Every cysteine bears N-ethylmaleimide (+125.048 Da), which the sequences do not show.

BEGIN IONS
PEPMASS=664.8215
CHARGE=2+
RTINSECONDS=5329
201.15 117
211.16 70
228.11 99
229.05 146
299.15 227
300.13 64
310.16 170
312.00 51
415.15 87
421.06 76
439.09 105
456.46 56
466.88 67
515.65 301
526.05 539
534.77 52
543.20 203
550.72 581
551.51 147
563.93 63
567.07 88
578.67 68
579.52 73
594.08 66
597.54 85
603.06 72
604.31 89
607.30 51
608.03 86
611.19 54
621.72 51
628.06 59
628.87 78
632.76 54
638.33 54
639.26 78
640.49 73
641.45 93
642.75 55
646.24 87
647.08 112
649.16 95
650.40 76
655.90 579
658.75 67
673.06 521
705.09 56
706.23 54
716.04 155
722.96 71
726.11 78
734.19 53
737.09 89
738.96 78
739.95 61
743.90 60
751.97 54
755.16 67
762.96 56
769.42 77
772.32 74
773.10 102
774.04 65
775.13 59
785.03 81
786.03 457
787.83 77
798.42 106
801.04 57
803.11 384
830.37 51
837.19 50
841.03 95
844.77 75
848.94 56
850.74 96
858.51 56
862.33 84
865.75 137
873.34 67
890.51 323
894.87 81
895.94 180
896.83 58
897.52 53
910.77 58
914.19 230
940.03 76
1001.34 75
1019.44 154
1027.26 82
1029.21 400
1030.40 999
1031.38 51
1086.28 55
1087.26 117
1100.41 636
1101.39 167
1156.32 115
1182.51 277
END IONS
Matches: {"DLADQLFSEYK": "confident, 99%"}
Molecular formula: C60H89N13O21
Theoretical neutral mass: 1327.6296 Da
Intensity explained: 49%
Cleavages seen: 9 of 10
Fragment matches: a2 (201.15), b2 (229.05), y2 (310.16), b4 (415.15), y3-H2O (421.06), y3 (439.09), y8++ (515.65), y4 (526.05), b5 (543.20), y9++ (550.72), b6-NH3 (639.26), prec-H2O++ (655.90), y5 (673.06), y6 (786.03), b7 (803.11), b8-NH3 (873.34), b8 (890.51), y7 (914.19), b9-H2O (1001.34), b9 (1019.44), y8 (1029.21), y9 (1100.41), y9 iso1 (1101.39), b10 (1182.51)

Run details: The peptides come from proteins digested with trypsin. These are CID spectra acquired on Orbitrap Fusion Lumos. Low-resolution MS/MS; allow 0.5 m/z on fragment masses.